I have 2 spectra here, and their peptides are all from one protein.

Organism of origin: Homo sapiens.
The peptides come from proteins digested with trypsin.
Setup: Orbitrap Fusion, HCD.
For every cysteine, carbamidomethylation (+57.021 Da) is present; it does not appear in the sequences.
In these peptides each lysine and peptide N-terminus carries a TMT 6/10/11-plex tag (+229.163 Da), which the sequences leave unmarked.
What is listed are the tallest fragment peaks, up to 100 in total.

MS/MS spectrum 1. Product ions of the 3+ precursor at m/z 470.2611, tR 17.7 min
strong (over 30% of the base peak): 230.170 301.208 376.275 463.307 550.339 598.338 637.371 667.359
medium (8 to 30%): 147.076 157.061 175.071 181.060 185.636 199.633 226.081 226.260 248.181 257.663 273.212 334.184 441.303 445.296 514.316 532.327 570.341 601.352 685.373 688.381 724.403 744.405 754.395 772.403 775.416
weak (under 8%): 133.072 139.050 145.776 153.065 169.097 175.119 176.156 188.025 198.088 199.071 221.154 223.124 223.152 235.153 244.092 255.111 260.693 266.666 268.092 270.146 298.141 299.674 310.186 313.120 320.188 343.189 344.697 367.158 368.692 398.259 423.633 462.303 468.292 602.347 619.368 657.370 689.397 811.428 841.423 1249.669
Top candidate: APAESSSSSK [99%]
Peak annotations:
| m/z | ion |
|---|---|
| 598.338 | b4 |
| 463.307 | y2 |
| 301.208 | b1 |
| 550.339 | y3 |
| 376.275 | y1 |
| 230.170 | tag ion |
| 637.371 | y4 |
| 667.359 | b5-H2O |
| 685.373 | b5 |
| 147.076 | int(SS-CO) |
| 570.341 | a4 |
| 157.061 | int(SS-H2O) |
| 441.303 | a3 |
| 175.071 | int(SS) |
| 273.212 | a1 |
| 754.395 | b6-H2O |
| 724.403 | y5 |
| 744.405 | a6 |
| 532.327 | y3-H2O |
| 445.296 | y2-H2O |
| 772.403 | b6 |
| 298.141 | int(PAE) |
| 169.097 | int(PA) |
| 223.152 | y2-H2O++ |
| 398.259 | b2 |
| 811.428 | y6 |
| 841.423 | b7-H2O |
| 266.666 | y3-H2O++ |
| 310.186 | y4-H2O++ |

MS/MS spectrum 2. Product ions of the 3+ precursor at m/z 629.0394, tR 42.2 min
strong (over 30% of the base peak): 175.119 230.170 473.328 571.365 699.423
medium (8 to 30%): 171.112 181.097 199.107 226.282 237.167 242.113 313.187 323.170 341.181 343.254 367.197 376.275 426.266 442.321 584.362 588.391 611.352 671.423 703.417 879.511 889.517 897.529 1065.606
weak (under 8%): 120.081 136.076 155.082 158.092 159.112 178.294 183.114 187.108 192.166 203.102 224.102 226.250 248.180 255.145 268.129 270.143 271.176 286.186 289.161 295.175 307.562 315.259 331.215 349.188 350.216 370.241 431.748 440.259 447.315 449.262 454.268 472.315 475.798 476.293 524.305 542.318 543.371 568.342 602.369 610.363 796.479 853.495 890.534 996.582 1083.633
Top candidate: IVEQPTVSVTEPK [99%]
Peak annotations:
| m/z | ion |
|---|---|
| 473.328 | y2 |
| 699.423 | b4 |
| 571.365 | b3 |
| 230.170 | tag ion |
| 703.417 | y4 |
| 376.275 | y1 |
| 442.321 | b2 |
| 181.097 | int(PT-H2O) |
| 671.423 | a4 |
| 897.529 | b6 |
| 343.254 | b1 |
| 879.511 | b6-H2O |
| 889.517 | y6 |
| 171.112 | int(PT-CO) |
| 584.362 | y3-H2O |
| 237.167 | y2++ |
| 199.107 | int(PT) |
| 1065.606 | b8-H2O |
| 159.112 | int(VS-CO) |
| 602.369 | y3 |
| 315.259 | a1 |
| 187.108 | int(VS) |
| 543.371 | a3 |
| 996.582 | b7 |
| 796.479 | b5 |
| 1083.633 | b8 |

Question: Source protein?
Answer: DNA polymerase delta subunit 3 (POLD3, Q15054).

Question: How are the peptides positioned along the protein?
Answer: APAESSSSSK (144-153), IVEQPTVSVTEPK (262-274).

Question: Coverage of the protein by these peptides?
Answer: Covered residues: 23/466 (5%).